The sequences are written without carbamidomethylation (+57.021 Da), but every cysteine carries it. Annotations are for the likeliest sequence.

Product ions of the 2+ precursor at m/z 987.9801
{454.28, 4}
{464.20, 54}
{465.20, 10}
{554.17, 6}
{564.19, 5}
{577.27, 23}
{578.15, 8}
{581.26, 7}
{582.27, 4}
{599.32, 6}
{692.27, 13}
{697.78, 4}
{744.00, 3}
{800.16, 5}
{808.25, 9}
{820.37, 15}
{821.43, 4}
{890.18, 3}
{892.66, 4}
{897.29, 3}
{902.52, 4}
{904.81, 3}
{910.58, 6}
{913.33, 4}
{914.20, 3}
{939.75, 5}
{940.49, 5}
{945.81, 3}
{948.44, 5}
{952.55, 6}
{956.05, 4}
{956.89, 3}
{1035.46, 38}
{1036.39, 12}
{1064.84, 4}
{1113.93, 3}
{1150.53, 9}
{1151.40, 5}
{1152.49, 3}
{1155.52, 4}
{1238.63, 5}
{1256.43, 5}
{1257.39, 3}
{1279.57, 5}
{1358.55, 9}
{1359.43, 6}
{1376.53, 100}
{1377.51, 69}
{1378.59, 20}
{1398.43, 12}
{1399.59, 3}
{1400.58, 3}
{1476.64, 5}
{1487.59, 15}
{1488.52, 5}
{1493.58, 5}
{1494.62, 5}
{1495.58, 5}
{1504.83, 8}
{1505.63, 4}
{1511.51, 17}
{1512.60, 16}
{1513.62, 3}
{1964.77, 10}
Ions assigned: 454.28 is b5-NH3; 464.20 is y4; 465.20 is y4 13C; 577.27 is y5; 578.15 is y5 13C; 581.26 is b6-H2O; 599.32 is b6; 692.27 is y6; 808.25 is b8-NH3; 820.37 is y7; 821.43 is y7 13C; 940.49 is b9; 948.44 is y8; 1035.46 is y9; 1036.39 is y9 13C; 1150.53 is y10; 1151.40 is y10 13C; 1155.52 is b11; 1279.57 is y11; 1358.55 is y12-H2O; 1359.43 is y12-H2O 13C; 1376.53 is y12; 1377.51 is y12 13C; 1398.43 is b13; 1399.59 is b13 13C; 1487.59 is y13-NH3; 1488.52 is y13-NH3 13C; 1493.58 is b14-H2O; 1511.51 is b14; 1512.60 is b14 13C
Proposed peptides:
#1 VGVSQQPEDSQQDLPGER[+6.0201] [99%]
Molecular formula: C74[13C]6H129N25O33
Explained intensity: 75%
Bond coverage: 9 of 17
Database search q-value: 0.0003
Taxon: Homo sapiens

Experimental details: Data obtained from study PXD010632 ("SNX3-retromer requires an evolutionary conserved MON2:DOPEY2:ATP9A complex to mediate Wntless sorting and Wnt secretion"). In terms of species, the sample is from Homo sapiens. Sample details: strain: RPE-1; material: cell lysate; extract: GFP nanotrap immunoprecipitation; silac channels: GFP (light), GFP-SNX3 (medium), GFP-SNX12 (heavy). Protease for the digest: trypsin. The measurements used LTQ Orbitrap Velos as the mass spectrometer and CID for fragmentation. Fragments were measured at unit resolution, so match them within 0.5 m/z.